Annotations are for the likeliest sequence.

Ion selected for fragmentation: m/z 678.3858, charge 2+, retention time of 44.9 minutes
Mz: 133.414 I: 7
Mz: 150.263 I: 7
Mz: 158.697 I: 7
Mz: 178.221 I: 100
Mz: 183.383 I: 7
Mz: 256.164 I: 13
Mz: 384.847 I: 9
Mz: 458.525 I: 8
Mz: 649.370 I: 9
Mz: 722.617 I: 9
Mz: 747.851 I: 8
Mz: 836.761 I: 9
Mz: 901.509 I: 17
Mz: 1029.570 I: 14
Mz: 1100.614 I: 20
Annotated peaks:
ion	m/z
y7	901.509
y8	1029.570
y9	1100.614
b3	256.164
Putative peptide: AAIAQLNGK[+114.0429]EVK [75%] or AAIAQLNGKEVK[+114.0429] [15%]
The doubt is over which residue is modified.
Measured neutral mass: 1354.757 Da

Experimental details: Taxon: Homo sapiens. The sample: strain: HEK293T; material: cells; genotype: mysterin RZ finger mutant (H4509A) overexpression; extract: K-ε-GG ubiquitin remnant peptide enrichment. The sample was digested using trypsin. The fragmentation method was HCD, and the measurements were made on Orbitrap Fusion Lumos.